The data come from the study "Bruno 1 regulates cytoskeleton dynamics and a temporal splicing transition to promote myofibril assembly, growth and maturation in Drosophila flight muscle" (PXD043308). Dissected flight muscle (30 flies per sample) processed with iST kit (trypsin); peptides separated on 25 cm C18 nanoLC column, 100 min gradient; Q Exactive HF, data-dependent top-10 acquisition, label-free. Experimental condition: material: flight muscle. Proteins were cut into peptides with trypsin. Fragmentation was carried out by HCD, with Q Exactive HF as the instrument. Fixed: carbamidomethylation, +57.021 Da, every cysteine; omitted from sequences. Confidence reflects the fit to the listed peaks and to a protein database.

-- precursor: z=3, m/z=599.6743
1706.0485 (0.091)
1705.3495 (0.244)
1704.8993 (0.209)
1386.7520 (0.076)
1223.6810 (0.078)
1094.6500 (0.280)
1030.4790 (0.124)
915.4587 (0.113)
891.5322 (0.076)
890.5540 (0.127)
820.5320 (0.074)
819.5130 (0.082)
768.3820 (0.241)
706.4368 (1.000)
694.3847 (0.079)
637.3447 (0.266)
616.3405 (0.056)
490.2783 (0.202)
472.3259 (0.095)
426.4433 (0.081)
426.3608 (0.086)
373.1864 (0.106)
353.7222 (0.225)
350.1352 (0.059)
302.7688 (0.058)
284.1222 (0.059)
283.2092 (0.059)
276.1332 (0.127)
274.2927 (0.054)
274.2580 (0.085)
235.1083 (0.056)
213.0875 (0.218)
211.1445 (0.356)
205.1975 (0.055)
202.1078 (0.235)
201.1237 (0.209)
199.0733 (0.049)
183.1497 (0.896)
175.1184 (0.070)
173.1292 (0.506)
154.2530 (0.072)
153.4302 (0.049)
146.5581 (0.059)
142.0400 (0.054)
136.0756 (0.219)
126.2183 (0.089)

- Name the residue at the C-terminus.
  That is arginine (R).

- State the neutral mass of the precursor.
  1796.001 Da, obtained as 3 × (m/z − 1.00728).

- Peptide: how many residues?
  A total of 16 residues.

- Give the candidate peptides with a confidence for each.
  {"TVPIYEGFALPHAILR": 0.99}

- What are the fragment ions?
  706.4368 = y6+; 173.1292 = a2+; 1094.6500 = y10+; 353.7222 = y6++; 136.0756 = imm. Y; 201.1237 = b2+; 276.1332 = int. GFA; 890.5540 = y8+; 472.3259 = y4+; 819.5130 = y7+; 1223.6810 = y11+; 1386.7520 = y12+; 175.1184 = y1+; 350.1352 = int. YEG